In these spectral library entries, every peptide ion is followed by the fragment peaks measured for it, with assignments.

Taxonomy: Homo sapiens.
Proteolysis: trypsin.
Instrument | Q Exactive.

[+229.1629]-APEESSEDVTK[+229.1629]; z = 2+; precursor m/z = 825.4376
[110.07,56] [136.08,51]
[158.09,47] [173.15,65]
[175.12,133] [175.16,65]
[176.16,128] [188.16,69]
[199.11,75] [213.09,53]
[226.12,38] [227.10,79]
[230.16,52] [230.17,999][cleaved tag]
[241.08,95] [247.20,40]
[273.21,290][a1] [278.67,49]
[284.01,41] [287.19,45]
[301.21,210][b1] [303.22,87]
[317.20,44] [331.22,230]
[342.13,46] [345.20,476]
[356.15,36][internal PEE] [360.14,41]
[376.28,282][y1] [402.29,80]
[430.29,159] [433.30,99]
[458.28,200] [477.32,137][y2]
[482.27,50] [502.28,68]
[505.32,63] [541.79,56]
[560.29,42] [576.39,163][y3]
[577.32,64] [579.29,42]
[593.35,63] [594.35,76]
[621.34,48] [622.35,235]
[623.29,65] [656.34,46][b4]
[663.42,56] [665.39,58]
[691.42,79][y4] [693.39,75]
[774.28,66] [808.41,178]
[820.46,45][y5] [994.52,43][y7]
[1074.48,88][b8] [1123.57,41][y8]
[1145.45,56] [1217.43,99]
[1219.55,38] [1220.55,75]
[1349.67,62][y10] [1491.75,69]
Assignment confidence: 0.99